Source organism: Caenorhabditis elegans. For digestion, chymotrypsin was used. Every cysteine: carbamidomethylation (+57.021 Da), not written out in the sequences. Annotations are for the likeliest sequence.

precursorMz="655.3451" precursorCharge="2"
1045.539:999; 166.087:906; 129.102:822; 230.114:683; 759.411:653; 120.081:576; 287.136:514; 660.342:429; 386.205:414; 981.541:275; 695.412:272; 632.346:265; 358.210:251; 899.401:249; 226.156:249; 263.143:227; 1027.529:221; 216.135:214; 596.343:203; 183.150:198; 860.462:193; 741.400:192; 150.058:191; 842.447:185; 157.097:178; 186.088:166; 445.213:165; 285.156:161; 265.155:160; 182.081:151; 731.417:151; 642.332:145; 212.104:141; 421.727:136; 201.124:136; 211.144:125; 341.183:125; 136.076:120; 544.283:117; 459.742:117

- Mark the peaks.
  y1 166.09, y2 265.16, b2 216.14, b6 660.34, b7 759.41, b8 860.46, b10 1045.54, y6-H2O 632.35, b4-CH4SO 386.21, b6-CH4SO 596.34, b6-H2O 642.33, b7-CH4SO 695.41, b7-H2O 741.40, b8-H2O 842.45, b8-H2O^2 421.73, b10-CH4SO 981.54, b10-H2O 1027.53, a7 731.42, GV-CO internal 129.10, GV internal 157.10, PI-CO internal 183.15, QG internal 186.09, VT internal 201.12, PI internal 211.14, TQ-H2O internal 212.10, TQ internal 230.11, QGV internal 285.16, TQG internal 287.14, M[Oxidation]SPI internal 445.21, imm. F 120.08

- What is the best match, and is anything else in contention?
  - SKM[Oxidation]SPIVTQGVF, near certain, 99%

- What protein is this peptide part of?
  Short/branched chain specific acyl-CoA dehydrogenase, mitochondrial (acdh-1, H2KZG6), residues 78 to 89.

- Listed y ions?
  y1 and y2.

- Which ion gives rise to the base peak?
  Ion b10 is the peak at m/z 1045.539: the first 10 residues (SKMSPIVTQG), charge 1+.